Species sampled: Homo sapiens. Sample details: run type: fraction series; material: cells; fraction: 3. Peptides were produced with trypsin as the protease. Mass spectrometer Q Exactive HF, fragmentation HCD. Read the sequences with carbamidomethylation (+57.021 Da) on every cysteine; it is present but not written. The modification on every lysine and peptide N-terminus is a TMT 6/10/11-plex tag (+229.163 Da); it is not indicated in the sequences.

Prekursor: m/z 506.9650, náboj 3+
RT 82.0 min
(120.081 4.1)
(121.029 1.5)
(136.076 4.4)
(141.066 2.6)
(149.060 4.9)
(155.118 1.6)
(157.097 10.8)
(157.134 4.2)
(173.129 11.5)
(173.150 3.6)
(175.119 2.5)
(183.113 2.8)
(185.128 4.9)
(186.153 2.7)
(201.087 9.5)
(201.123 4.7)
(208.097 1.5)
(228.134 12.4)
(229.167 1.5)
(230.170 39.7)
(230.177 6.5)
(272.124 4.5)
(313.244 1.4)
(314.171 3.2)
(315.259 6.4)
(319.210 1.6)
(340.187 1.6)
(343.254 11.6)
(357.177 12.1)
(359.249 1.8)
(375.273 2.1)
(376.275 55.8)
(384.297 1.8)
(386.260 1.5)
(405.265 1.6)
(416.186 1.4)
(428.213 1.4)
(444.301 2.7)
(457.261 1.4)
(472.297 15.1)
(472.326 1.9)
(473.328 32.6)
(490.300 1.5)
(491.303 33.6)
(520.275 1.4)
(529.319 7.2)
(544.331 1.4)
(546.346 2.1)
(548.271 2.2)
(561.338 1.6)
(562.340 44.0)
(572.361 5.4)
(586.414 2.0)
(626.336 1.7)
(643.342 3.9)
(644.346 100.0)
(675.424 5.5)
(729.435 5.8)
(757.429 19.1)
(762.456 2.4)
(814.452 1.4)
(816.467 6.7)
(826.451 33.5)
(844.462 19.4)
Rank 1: LEGDLSLADK - 0.99
PTMs: only the fixed ones
Monoisotopic mass: 1517.8707 Da
Precursor error: +1.6 ppm
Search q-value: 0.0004
From protein: Protein AHNAK2 (AHNAK2, Q8IVF2)
Precursor neutral mass: 1517.873 Da
Labelled peaks: 157.134 internal LA-28, 173.129 internal LS-28, 183.113 internal LS-18, 185.128 internal LA, 201.123 internal LS, 230.170 whole tag, 315.259 a1, 343.254 b1, 359.249 y1-17, 376.275 y1, 444.301 a2, 472.297 b2, 491.303 y2, 529.319 b3, 544.331 y3-18, 562.340 y3, 626.336 b4-18, 644.346 b4, 675.424 y4, 729.435 a5, 757.429 b5, 762.456 y5, 816.467 a6, 826.451 b6-18, 844.462 b6